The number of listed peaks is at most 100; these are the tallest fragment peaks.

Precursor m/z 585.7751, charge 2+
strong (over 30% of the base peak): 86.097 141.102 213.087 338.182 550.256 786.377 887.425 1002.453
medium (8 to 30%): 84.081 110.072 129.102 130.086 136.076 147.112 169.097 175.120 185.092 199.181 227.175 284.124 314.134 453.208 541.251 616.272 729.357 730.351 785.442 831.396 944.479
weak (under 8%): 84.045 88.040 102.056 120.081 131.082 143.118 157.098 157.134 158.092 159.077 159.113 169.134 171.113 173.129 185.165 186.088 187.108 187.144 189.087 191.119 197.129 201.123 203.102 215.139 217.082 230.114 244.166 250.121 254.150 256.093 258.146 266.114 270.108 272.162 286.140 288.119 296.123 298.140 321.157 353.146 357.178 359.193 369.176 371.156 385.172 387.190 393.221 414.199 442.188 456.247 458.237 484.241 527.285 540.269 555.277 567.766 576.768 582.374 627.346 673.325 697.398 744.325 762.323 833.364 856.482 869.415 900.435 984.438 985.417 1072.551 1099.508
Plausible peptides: {"APDTGLYDYR": 0.99}
Molecular formula: C52H75N13O18; Error: +0.3 ppm; Cleavages seen: 9 of 9; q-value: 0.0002; Measured neutral mass: 1169.536 Da; Stretches of unproven order: none
Ions assigned: {"338.182": "y2", "1002.453": "y8", "86.097": "imm L/I", "213.087": "PD internal", "887.425": "y7", "786.377": "y6", "141.102": "a2", "550.256": "y9²⁺", "169.097": "b2", "616.272": "y4", "541.251": "y9-H2O²⁺", "175.120": "y1", "284.124": "b3", "314.134": "PDT internal", "185.092": "PD-CO internal", "729.357": "y5", "136.076": "imm Y", "453.208": "y3", "217.082": "DT internal", "984.438": "y8-H2O", "576.768": "parent-H2O²⁺", "1099.508": "y9", "385.172": "b4", "158.092": "y1-NH3", "387.190": "DTGL internal", "189.087": "DT-CO internal", "985.417": "y8-NH3", "484.241": "PDTGL internal", "321.157": "y2-NH3", "527.285": "a6", "296.123": "PDT-H2O internal", "357.178": "a4", "159.077": "TG internal", "171.113": "GL internal", "833.364": "b8", "143.118": "GL-CO internal", "371.156": "PDTG internal", "266.114": "b3-H2O", "272.162": "TGL internal", "131.082": "TG-CO internal", "254.150": "TGL-H2O internal", "555.277": "b6", "869.415": "y7-H2O", "88.040": "imm D"}

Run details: Sample organism: Methylocystis hydrogenophila. Sample conditions: strain: SC2; material: cells. Proteins were proteolysed with trypsin. Measurements were performed with Q Exactive as the instrument.